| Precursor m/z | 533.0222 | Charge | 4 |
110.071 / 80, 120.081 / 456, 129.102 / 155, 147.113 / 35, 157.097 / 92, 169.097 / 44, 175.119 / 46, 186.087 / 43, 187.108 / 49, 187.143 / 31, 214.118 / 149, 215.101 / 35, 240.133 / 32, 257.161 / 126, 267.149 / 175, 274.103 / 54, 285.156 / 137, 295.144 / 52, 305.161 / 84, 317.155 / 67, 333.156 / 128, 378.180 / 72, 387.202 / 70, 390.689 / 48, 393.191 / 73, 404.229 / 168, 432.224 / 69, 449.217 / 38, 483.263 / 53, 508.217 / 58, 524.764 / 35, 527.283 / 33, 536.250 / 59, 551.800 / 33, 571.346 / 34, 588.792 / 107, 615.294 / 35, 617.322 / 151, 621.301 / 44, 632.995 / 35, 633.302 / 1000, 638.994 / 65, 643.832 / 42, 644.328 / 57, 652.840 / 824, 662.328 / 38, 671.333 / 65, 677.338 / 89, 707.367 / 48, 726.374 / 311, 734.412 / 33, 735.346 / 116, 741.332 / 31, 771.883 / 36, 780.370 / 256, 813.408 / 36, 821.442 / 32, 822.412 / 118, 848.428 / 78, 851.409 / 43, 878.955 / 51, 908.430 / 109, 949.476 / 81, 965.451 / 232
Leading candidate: VDGTLTEKQAHTLNIDMSR
How sure: very strong
Share of listed intensity explained: 16% | Backbone bonds with an ion: 13 of 18 | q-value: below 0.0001 | Observed mass: 2128.060 Da | Stretches of unproven order: G3-T4, K8-H11, M17-S18
Ions assigned: 110.07 imm. H | 175.12 y1 | 187.11 a2 | 215.10 b2 | 393.19 y3 | 508.22 y4 | 621.30 y5 | 638.99 y17³⁺ | 677.34 y18³⁺ | 707.37 y12²⁺ | 735.35 y6 | 771.88 y13²⁺ | 813.41 y14-H2O²⁺ | 822.41 y14²⁺ | 848.43 y7 | 878.96 y15²⁺ | 949.48 y8

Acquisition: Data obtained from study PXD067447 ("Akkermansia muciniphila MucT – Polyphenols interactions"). Organism(s): Akkermansia muciniphila ATCC BAA-835. Recorded for this sample: strain: MucT (ATCC BAA-835); material: cells; medium: basal medium; treatment: vehicle control; time: 21 h. Digested with trypsin. Fragmentation was carried out by HCD, with Orbitrap Exploris 480 as the instrument.